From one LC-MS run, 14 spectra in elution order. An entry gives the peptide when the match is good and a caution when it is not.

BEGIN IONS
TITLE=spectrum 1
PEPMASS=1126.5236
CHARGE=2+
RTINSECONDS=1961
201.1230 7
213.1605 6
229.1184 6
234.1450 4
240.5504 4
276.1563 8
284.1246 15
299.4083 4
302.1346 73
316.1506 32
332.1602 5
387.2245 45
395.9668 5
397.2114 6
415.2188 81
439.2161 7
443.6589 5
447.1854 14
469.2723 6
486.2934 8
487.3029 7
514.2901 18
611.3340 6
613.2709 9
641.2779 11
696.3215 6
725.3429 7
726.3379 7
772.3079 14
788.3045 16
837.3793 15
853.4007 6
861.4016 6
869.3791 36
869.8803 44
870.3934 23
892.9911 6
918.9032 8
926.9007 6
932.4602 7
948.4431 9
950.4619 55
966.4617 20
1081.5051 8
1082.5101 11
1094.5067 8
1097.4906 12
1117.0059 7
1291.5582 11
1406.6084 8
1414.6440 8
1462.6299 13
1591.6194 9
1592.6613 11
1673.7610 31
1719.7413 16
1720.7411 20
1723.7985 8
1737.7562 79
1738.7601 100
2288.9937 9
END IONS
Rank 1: VSDLVPYADGHM(ox)PQGSAAYEK selected as M+1, probability 0.95
Modifications: oxidation on M12
Monoisotopic mass: 2250.0263 Da
Share of listed intensity explained: 79%
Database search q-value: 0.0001
Taxon: Anaerostipes caccae
Fragment matches: 276.1563 y(2)+ +EK; 439.2161 y(3)+ +Y; 725.3429 y(7)+; 853.4007 y(8)+ +Q; 950.4619 y(9)+ +P; 1097.4906 y(10)+ +M(ox); 1291.5582 y(12)+ +GH; 1406.6084 y(13)+ +D; 1737.7562 y(16)+ +PYA; 869.3791 y(16)++; 918.9032 y(17)++ +V; 302.1346 b(3)+ +VSD; 415.2188 b(4)+ +L; 514.2901 b(5)+ +V; 611.3340 b(6)+ +P; 932.4602 y(9)-H2O+; 1673.7610 y(16)-CH4SO+; 1719.7413 y(16)-H2O+; 1720.7411 y(16)-NH3+; 837.3793 y(16)-CH4SO++; 966.4617 y(18)-H2O++; 284.1246 b(3)-H2O+; 397.2114 b(4)-H2O+; 1723.7985 b(17)-H2O+; 387.2245 a(4)+; 486.2934 a(5)+; 1117.0059 prec-H2O++; 201.1230 internal DL-CO; 213.1605 internal LV; 229.1184 internal DL; 316.1506 internal SDL; 332.1602 internal PYA; 447.1854 internal PYAD; 869.8803 y(16)++ iso1; 1738.7601 y(16)+ iso1

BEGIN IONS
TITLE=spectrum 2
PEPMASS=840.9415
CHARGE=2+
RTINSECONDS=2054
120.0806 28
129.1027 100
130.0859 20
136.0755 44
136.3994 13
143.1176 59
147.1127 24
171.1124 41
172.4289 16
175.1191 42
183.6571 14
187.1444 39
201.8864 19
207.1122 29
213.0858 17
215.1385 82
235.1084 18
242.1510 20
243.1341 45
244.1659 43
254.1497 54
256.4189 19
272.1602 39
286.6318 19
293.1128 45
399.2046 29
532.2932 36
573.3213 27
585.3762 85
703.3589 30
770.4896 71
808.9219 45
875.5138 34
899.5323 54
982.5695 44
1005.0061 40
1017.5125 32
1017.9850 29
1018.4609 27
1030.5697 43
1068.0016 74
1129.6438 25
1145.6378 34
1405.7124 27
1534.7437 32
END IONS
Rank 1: ELYEVM(ox)EGKPVTIR selected as M+1, probability 0.90
Modifications: oxidation on M6
Monoisotopic mass: 1678.8600 Da
Share of listed intensity explained: 31%
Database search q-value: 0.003
Taxon: Anaerostipes caccae
Fragment matches: 175.1191 y(1)+ +R; 585.3762 y(5)+; 770.4896 y(7)+ +GK; 899.5323 y(8)+ +E; 1145.6378 y(10)+ +VM(ox); 573.3213 y(10)++; 243.1341 b(2)+ +EL; 982.5695 y(9)-CH4SO+; 215.1385 a(2)+; 136.0755 immonium Y

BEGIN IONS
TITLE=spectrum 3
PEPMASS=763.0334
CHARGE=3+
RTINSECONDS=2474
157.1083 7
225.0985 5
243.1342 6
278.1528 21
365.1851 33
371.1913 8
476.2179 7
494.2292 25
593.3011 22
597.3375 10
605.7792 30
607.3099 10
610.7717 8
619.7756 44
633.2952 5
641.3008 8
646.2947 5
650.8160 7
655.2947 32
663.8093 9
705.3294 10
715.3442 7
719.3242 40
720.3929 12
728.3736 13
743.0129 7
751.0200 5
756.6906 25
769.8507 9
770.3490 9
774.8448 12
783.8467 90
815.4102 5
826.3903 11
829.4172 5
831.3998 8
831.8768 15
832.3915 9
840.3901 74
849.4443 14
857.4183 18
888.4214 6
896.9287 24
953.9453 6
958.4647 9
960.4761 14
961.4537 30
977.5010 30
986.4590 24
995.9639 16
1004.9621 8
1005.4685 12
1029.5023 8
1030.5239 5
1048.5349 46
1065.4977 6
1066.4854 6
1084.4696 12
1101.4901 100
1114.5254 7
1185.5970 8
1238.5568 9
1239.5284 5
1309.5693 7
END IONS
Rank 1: RPLTEMEEDHAQELIESMK selected as M+1, probability 0.99
Modifications: none
Monoisotopic mass: 2285.0668 Da
Share of listed intensity explained: 84%
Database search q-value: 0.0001
Taxon: Anaerostipes caccae
Fragment matches: 278.1528 y(2)+ +MK; 365.1851 y(3)+ +S; 494.2292 y(4)+ +E; 607.3099 y(5)+ +I; 720.3929 y(6)+ +L; 849.4443 y(7)+ +E; 977.5010 y(8)+ +Q; 1048.5349 y(9)+ +A; 1185.5970 y(10)+ +H; 593.3011 y(10)++; 650.8160 y(11)++ +D; 715.3442 y(12)++ +E; 1065.4977 y(18)++; 597.3375 b(5)+; 728.3736 b(6)+ +M; 857.4183 b(7)+ +E; 986.4590 b(8)+ +E; 1101.4901 b(9)+ +D; 1238.5568 b(10)+ +H; 619.7756 b(10)++; 1309.5693 b(11)+ +A; 655.2947 b(11)++; 719.3242 b(12)++ +Q; 783.8467 b(13)++ +E; 840.3901 b(14)++ +L; 896.9287 b(15)++ +I; 961.4537 b(16)++ +E; 1004.9621 b(17)++ +S; 476.2179 y(4)-H2O+; 960.4761 y(8)-NH3+; 1030.5239 y(9)-H2O+; 1084.4696 b(9)-NH3+; 610.7717 b(10)-H2O++; 646.2947 b(11)-H2O++; 774.8448 b(13)-H2O++; 831.8768 b(14)-NH3++; 888.4214 b(15)-NH3++; 995.9639 b(17)-H2O++; 958.4647 a(8)+; 756.6906 prec-H2O+++; 243.1342 internal EL; 371.1913 internal QEL; 1005.4685 b(17)++ iso1

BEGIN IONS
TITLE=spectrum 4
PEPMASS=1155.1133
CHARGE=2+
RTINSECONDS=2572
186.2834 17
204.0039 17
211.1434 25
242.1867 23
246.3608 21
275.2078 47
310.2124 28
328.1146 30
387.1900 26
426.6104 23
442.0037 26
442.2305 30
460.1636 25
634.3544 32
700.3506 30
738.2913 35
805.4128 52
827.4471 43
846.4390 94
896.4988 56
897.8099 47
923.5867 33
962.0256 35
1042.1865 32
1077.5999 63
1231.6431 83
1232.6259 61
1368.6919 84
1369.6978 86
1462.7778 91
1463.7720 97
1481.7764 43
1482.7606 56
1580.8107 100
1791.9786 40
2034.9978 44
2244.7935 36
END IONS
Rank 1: LTGDMPLVLHGGTGIPDDMIKK selected as M+1, probability 0.90
Modifications: none
Monoisotopic mass: 2307.1967 Da
Share of listed intensity explained: 46%
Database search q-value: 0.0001
Taxon: Anaerostipes caccae
Fragment matches: 275.2078 y(2)+ +KK; 634.3544 y(5)+ +DMI; 846.4390 y(7)+ +PD; 1231.6431 y(12)+; 1368.6919 y(13)+ +H; 1481.7764 y(14)+ +L; 387.1900 b(4)+; 827.4471 b(8)+; 1462.7778 b(15)+; 1463.7720 y(14)-H2O+; 310.2124 internal PLV; 328.1146 internal PDD; 1369.6978 y(13)+ iso1

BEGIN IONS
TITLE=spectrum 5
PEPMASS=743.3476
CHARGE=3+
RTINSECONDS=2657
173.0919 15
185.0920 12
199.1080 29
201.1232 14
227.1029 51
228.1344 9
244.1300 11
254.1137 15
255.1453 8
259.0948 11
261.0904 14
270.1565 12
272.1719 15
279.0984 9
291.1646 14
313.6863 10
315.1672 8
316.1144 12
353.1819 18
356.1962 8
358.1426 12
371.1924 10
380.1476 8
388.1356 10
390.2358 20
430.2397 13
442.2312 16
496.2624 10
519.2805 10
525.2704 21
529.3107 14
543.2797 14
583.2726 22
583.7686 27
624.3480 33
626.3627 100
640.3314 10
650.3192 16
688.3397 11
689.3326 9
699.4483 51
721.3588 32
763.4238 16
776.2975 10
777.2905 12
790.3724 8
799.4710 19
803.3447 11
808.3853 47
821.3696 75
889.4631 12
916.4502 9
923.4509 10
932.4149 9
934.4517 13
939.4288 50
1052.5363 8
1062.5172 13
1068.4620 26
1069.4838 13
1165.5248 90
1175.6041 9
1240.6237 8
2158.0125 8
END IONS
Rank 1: SPSVATYDLQPEMSAMEVGSK selected as M+1, probability 0.99
Modifications: none
Monoisotopic mass: 2226.0184 Da
Share of listed intensity explained: 57%
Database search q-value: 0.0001
Taxon: Anaerostipes caccae
Fragment matches: 291.1646 y(3)+ +GSK; 390.2358 y(4)+ +V; 519.2805 y(5)+ +E; 650.3192 y(6)+ +M; 721.3588 y(7)+ +A; 808.3853 y(8)+ +S; 939.4288 y(9)+ +M; 1068.4620 y(10)+ +E; 1165.5248 y(11)+ +P; 583.2726 y(11)++; 185.0920 b(2)+ +SP; 371.1924 b(4)+ +SV; 442.2312 b(5)+ +A; 543.2797 b(6)+ +T; 821.3696 b(8)+ +YD; 934.4517 b(9)+ +L; 1062.5172 b(10)+ +Q; 790.3724 y(8)-H2O+; 254.1137 b(3)-H2O+; 353.1819 b(4)-H2O+; 525.2704 b(6)-H2O+; 688.3397 b(7)-H2O+; 916.4502 b(9)-H2O+; 244.1300 a(3)+; 173.0919 internal AT; 199.1080 internal PE-CO; 227.1029 internal PE; 261.0904 internal EM; 279.0984 internal YD; 358.1426 internal PEM; 380.1476 internal TYD

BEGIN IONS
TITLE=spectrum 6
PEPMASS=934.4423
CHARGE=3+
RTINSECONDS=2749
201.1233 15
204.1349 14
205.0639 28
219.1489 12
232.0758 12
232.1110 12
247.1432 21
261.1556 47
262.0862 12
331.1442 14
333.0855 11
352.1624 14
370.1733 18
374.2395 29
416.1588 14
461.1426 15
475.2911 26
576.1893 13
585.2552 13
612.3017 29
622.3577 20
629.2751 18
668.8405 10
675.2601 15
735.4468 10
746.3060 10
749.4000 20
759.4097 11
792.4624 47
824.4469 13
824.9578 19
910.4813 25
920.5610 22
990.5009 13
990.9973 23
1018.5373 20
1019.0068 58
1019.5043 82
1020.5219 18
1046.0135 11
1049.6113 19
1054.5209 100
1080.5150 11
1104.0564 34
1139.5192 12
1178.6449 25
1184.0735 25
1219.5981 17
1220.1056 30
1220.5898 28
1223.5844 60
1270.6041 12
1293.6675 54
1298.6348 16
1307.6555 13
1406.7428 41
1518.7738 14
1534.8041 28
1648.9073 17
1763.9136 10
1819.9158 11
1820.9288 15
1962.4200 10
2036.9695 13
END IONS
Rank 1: GM(ox)GTAC(cam)VAGC(cam)GDIQLDEEKGLFTLGGK selected as M+1, probability 0.99
Modifications: oxidation on M2, carbamidomethylation on C6 and carbamidomethylation on C10
Monoisotopic mass: 2799.2878 Da
Share of listed intensity explained: 72%
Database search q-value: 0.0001
Taxon: Anaerostipes caccae
Fragment matches: 204.1349 y(2)+ +GK; 261.1556 y(3)+ +G; 374.2395 y(4)+ +L; 475.2911 y(5)+ +T; 622.3577 y(6)+ +F; 735.4468 y(7)+ +L; 792.4624 y(8)+ +G; 920.5610 y(9)+ +K; 1049.6113 y(10)+ +E; 1178.6449 y(11)+ +E; 1293.6675 y(12)+ +D; 1406.7428 y(13)+ +L; 1534.8041 y(14)+ +Q; 824.4469 y(15)++ +I; 1819.9158 y(17)+ +GD; 910.4813 y(17)++; 990.5009 y(18)++ +C(cam); 2036.9695 y(19)+ +G; 1019.0068 y(19)++; 1054.5209 y(20)++ +A; 1104.0564 y(21)++ +V; 1184.0735 y(22)++ +C(cam); 1219.5981 y(23)++ +A; 1298.6348 y(25)++ +GT; 205.0639 b(2)+ +GM(ox); 262.0862 b(3)+ +G; 759.4097 y(14)-NH3++; 1046.0135 y(20)-NH3++; 370.1733 b(5)-CH4SO+; 416.1588 b(5)-H2O+; 576.1893 b(6)-H2O+; 629.2751 b(7)-CH4SO+; 675.2601 b(7)-H2O+; 746.3060 b(8)-H2O+; 232.0758 internal AC(cam); 331.1442 internal AC(cam)V; 333.0855 internal C(cam)GD; 990.9973 y(18)++ iso1; 1019.5043 y(19)++ iso1; 1220.1056 y(23)++ iso1; 1820.9288 y(17)+ iso1

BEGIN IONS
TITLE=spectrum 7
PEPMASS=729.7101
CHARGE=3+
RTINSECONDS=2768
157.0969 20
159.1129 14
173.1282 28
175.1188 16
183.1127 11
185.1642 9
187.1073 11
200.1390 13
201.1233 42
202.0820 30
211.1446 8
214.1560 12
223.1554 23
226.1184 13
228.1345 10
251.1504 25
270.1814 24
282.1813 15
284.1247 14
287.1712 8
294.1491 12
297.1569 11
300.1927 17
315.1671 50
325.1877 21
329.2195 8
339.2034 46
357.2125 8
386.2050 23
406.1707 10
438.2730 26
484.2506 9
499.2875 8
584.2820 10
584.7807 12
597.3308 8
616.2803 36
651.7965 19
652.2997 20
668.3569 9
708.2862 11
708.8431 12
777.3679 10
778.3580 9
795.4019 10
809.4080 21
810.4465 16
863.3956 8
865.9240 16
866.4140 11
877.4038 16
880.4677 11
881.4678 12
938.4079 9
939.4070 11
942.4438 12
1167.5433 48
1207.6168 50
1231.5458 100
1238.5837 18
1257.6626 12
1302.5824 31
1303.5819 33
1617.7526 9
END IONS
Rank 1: GVISVLSNIAPQETHDMVM(ox)K selected as M+2, probability 0.80
Fragment matches: 294.1491 y(2)+ +M(ox)K; 877.4038 y(7)+; 1231.5458 y(10)+ +PQE; 616.2803 y(10)++; 1302.5824 y(11)+ +A; 651.7965 y(11)++; 157.0969 b(2)+ +GV; 270.1814 b(3)+ +I; 357.2125 b(4)+ +S; 1167.5433 y(10)-CH4SO+; 1238.5837 y(11)-CH4SO+; 339.2034 b(4)-H2O+; 438.2730 b(5)-H2O+; 329.2195 a(4)+; 282.1813 internal IAP; 297.1569 internal APQ; 300.1927 internal VIS; 315.1671 internal LSN; 386.2050 internal SNIA; 652.2997 y(11)++ iso1; 1303.5819 y(11)+ iso1

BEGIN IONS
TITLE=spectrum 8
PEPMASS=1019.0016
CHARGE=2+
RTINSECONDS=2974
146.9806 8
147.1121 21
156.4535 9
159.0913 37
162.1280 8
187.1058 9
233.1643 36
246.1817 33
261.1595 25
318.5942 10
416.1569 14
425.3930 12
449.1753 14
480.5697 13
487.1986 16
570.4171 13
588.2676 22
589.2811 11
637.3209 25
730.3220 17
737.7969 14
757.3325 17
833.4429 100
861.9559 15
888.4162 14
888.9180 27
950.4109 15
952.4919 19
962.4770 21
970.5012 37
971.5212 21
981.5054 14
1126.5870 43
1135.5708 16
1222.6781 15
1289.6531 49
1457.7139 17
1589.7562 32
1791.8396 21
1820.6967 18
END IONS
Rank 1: IFWDNAYGVHPVFEDVK selected as M+1, probability 0.99
Modifications: none
Monoisotopic mass: 2034.9840 Da
Share of listed intensity explained: 66%
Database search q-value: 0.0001
Taxon: Anaerostipes caccae
Fragment matches: 147.1121 y(1)+ +K; 246.1817 y(2)+ +V; 637.3209 y(5)+ +FED; 833.4429 y(7)+ +PV; 970.5012 y(8)+ +H; 1126.5870 y(10)+ +GV; 1289.6531 y(11)+ +Y; 1589.7562 y(14)+ +DNA; 888.4162 y(15)++ +W; 261.1595 b(2)+ +IF; 952.4919 y(8)-H2O+; 1457.7139 y(13)-NH3+; 730.3220 b(6)-NH3+; 950.4109 b(8)-NH3+; 233.1643 a(2)+; 416.1569 internal WDN; 588.2676 internal PVFED; 159.0913 immonium W; 888.9180 y(15)++ iso1

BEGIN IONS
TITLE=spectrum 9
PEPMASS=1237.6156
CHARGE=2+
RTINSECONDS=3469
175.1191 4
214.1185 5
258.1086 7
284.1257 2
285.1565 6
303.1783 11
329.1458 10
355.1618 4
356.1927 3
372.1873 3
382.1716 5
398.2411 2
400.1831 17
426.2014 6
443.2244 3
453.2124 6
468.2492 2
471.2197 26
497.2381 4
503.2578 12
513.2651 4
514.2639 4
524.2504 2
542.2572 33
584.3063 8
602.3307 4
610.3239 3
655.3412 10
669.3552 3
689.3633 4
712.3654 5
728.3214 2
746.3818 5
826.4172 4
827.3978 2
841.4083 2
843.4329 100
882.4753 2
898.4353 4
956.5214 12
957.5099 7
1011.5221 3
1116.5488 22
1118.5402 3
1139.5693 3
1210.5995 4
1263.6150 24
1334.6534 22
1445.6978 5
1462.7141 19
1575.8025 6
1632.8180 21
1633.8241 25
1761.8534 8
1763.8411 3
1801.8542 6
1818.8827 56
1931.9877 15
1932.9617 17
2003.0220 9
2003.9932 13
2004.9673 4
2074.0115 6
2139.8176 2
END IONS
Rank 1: AADAAAAIGEGLQAFC(cam)IPGSVAEQR selected as M+1, probability 0.99
Modifications: carbamidomethylation on C16
Monoisotopic mass: 2472.2067 Da
Share of listed intensity explained: 79%
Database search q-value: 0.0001
Taxon: Anaerostipes caccae
Fragment matches: 175.1191 y(1)+ +R; 303.1783 y(2)+ +Q; 503.2578 y(4)+ +AE; 602.3307 y(5)+ +V; 689.3633 y(6)+ +S; 746.3818 y(7)+ +G; 843.4329 y(8)+ +P; 956.5214 y(9)+ +I; 1116.5488 y(10)+ +C(cam); 1263.6150 y(11)+ +F; 1334.6534 y(12)+ +A; 1462.7141 y(13)+ +Q; 1575.8025 y(14)+ +L; 1632.8180 y(15)+ +G; 1761.8534 y(16)+ +E; 1818.8827 y(17)+ +G; 258.1086 b(3)+ +AAD; 329.1458 b(4)+ +A; 400.1831 b(5)+ +A; 471.2197 b(6)+ +A; 542.2572 b(7)+ +A; 655.3412 b(8)+ +I; 712.3654 b(9)+ +G; 841.4083 b(10)+ +E; 898.4353 b(11)+ +G; 1139.5693 b(13)+ +LQ; 1210.5995 b(14)+ +A; 1445.6978 y(13)-NH3+; 1801.8542 y(17)-NH3+; 382.1716 b(5)-H2O+; 453.2124 b(6)-H2O+; 524.2504 b(7)-H2O+; 372.1873 a(5)+; 443.2244 a(6)+; 514.2639 a(7)+; 214.1185 internal AAA; 285.1565 internal AAAA; 1633.8241 y(15)+ iso1

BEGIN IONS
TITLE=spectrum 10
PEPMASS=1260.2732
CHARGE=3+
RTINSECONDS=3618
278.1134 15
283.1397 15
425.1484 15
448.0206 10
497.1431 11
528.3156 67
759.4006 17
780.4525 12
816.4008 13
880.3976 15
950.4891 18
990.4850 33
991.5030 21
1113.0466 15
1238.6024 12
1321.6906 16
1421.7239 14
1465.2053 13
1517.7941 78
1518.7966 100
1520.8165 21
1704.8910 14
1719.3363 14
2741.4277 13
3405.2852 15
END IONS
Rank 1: YNM(ox)VQDLKDGGTFLLN(deam)C(cam)SWPVEEIGDHLPGQVK selected as M+2, probability 0.45 or YNM(ox)VQDLKDGGTFLLNC(cam)SWPVEEIGDHLPGQVK selected as M+3, probability 0.10
Fragment matches for the first candidate: 528.3156 y(5)+; 1321.6906 y(12)+; 1517.7941 y(14)+ +PV; 759.4006 y(14)++; 278.1134 b(2)+ +YN; 425.1484 b(3)+ +M(ox); 880.3976 b(7)+; 283.1397 internal PGQ; 1518.7966 y(14)+ iso1

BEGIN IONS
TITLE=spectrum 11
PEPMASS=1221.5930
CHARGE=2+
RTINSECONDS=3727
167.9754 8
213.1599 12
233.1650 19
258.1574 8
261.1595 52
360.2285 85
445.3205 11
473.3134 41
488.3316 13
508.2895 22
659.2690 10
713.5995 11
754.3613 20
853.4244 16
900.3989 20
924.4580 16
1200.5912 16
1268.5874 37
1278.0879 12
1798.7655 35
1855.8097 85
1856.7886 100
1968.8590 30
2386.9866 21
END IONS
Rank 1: FIVIIGPC(cam)SADNETAVMDYLGR selected as M+1, probability 0.90
Modifications: carbamidomethylation on C8
Monoisotopic mass: 2440.1767 Da
Share of listed intensity explained: 69%
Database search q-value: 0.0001
Taxon: Anaerostipes caccae
Fragment matches: 508.2895 y(4)+; 754.3613 y(6)+ +MD; 853.4244 y(7)+ +V; 924.4580 y(8)+ +A; 1268.5874 y(11)+ +NET; 1798.7655 y(16)+; 1855.8097 y(17)+ +G; 1968.8590 y(18)+ +I; 261.1595 b(2)+ +FI; 360.2285 b(3)+ +V; 473.3134 b(4)+ +I; 233.1650 a(2)+; 445.3205 a(4)+; 213.1599 internal IV

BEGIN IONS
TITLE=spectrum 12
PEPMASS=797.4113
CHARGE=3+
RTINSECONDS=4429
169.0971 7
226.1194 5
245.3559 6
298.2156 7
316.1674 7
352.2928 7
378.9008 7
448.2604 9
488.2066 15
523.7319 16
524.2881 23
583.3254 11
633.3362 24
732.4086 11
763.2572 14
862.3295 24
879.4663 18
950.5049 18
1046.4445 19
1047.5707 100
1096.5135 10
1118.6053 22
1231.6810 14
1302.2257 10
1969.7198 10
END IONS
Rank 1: AM(ox)N(deam)EGNEVIAILAPAFVGQFGPK, probability 0.50 or AM(ox)NEGN(deam)EVIAILAPAFVGQFGPK, probability 0.40
Taxon: Anaerostipes caccae
Fragment matches for the first candidate: 448.2604 y(4)+; 633.3362 y(6)+ +GQ; 732.4086 y(7)+ +V; 879.4663 y(8)+ +F; 950.5049 y(9)+ +A; 1047.5707 y(10)+ +P; 524.2881 y(10)++; 1118.6053 y(11)+ +A; 1231.6810 y(12)+ +L; 763.2572 b(7)+; 862.3295 b(8)+ +V; 1046.4445 b(10)+ +IA; 169.0971 internal AP; 298.2156 internal IAI; 316.1674 internal PAF

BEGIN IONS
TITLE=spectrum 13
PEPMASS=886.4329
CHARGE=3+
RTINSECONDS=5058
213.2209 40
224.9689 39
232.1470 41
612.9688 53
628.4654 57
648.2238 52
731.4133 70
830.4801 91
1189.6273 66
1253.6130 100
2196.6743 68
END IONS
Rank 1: EAKEEGFDEIAALFEM(ox)VADIEKR selected as M+1, probability 0.60
Fragment matches: 731.4133 y(6)+; 830.4801 y(7)+ +V; 1253.6130 y(10)+ +FEM(ox); 1189.6273 y(10)-CH4SO+

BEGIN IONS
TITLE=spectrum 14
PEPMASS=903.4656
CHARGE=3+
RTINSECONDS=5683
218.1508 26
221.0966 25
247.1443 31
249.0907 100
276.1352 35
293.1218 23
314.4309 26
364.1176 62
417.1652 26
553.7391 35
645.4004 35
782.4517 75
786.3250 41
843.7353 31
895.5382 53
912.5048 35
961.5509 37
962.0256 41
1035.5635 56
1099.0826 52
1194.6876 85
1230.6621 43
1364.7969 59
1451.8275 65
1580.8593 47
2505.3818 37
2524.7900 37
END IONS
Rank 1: M(ox)TDFGAFVELESGIDALLHVSQIAK selected as M+1, probability 0.99
Modifications: oxidation on M1
Monoisotopic mass: 2706.3575 Da
Share of listed intensity explained: 64%
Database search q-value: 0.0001
Taxon: Anaerostipes caccae
Fragment matches: 218.1508 y(2)+ +AK; 645.4004 y(6)+; 782.4517 y(7)+ +H; 895.5382 y(8)+ +L; 1194.6876 y(11)+ +DAL; 1364.7969 y(13)+ +GI; 1451.8275 y(14)+ +S; 1580.8593 y(15)+ +E; 961.5509 y(18)++ +VEL; 249.0907 b(2)+ +M(ox)T; 364.1176 b(3)+ +D; 786.3250 b(7)+; 221.0966 a(2)+; 247.1443 internal FV; 276.1352 internal FGA

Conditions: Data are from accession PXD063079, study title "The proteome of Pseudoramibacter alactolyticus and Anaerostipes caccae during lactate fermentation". Organisms in this study: Anaerostipes caccae and Pseudoramibacter alactolyticus. Proteomics of the chain-elongating bacteria Pseudoramibacter alactolyticus and Anaerostipes caccae grown on lactate with added acetate. For P. alactolyticus, the effect of leaving out acetate on the soluble proteome was also tested by comparing cultures grown on lactate with and without acetate. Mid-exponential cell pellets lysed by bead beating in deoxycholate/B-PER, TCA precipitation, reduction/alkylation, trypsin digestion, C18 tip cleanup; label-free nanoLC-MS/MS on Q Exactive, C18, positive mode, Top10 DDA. Experimental condition: material: cells; time: mid-exponential phase. For digestion, trypsin was used. Fragment spectra were generated by HCD and measured on Q Exactive.